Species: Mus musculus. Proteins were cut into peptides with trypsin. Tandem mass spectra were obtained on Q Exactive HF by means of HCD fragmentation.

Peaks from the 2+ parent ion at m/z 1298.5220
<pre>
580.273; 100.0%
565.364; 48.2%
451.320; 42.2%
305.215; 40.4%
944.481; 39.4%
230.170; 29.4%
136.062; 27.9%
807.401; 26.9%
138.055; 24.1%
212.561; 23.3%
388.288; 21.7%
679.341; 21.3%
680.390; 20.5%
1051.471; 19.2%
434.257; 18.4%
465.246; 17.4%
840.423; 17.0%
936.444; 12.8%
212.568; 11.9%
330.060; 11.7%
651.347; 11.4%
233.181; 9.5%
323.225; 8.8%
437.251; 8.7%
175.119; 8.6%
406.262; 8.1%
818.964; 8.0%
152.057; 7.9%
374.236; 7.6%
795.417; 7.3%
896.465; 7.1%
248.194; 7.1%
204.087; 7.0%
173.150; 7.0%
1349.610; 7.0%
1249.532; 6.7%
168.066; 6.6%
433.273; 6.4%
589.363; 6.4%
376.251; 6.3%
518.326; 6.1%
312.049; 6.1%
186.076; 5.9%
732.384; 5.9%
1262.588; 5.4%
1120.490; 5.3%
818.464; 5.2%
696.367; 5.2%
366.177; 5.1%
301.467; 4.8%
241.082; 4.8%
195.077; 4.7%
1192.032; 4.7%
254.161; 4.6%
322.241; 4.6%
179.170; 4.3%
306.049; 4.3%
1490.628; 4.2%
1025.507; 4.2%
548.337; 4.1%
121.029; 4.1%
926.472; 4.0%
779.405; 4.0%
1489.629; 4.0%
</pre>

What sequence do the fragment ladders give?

Taking the precursor at m/z 1298.5220 with its charge of 2+, we get a neutral mass of 2595.029 Da.

y-ion series, C-terminus onward, starting at 19.018 (water plus a proton):
y1 451.320: +432.302 = K(+304.21)
y2 565.364: +114.044 = N
y3 680.390: +115.026 = D
y4 795.417: +115.027 = D
y5 896.465: +101.048 = T
y6 1025.507: +129.042 = E
y 1249.532: +224.025 = a gap (residues unknown)
The whole peptide (MH+) lies 1346.50 above the last y ion, matching a gap (residues unknown)

With a proton (1.007) as the starting point, the b ladder from the N-terminus reads:
b1 465.246: +464.239 = C(+57.02) with the terminal +304.21
b2 580.273: +115.027 = D
b3 679.341: +99.068 = V
b4 807.401: +128.060 = Q
b5 936.444: +129.043 = E
b6 1051.471: +115.027 = D

The complement of y 1249.532 lies 296.04 from b 1051.471: a gap (residues unknown)

Sequence with mass gaps: (tmtpro)-C(cam)DVQED[gap 296.04][gap 224.025]ETDDNK(tmtpro).

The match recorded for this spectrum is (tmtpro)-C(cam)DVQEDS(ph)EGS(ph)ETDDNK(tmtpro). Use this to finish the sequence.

The gap of 296.04 is S(ph)E, calculated 296.041.
The gap of 224.025 is GS(ph), calculated 224.020.
The whole peptide comes to 2595.022 Da, against 2595.029 measured.

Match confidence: 0.99
Fragment matches:
- 451.320: y1+
- 565.364: y2+
- 680.390: y3+
- 795.417: y4+
- 896.465: y5+
- 1025.507: y6+
- 1249.532: y8+
- 465.246: b1+
- 580.273: b2+
- 679.341: b3+
- 807.401: b4+
- 936.444: b5+
- 1051.471: b6+
- 548.337: y2-NH3+
- 1120.490: b7-H3PO4+
- 437.251: a1+
- 651.347: a3+
- 779.405: a4+
- 305.215: tag ion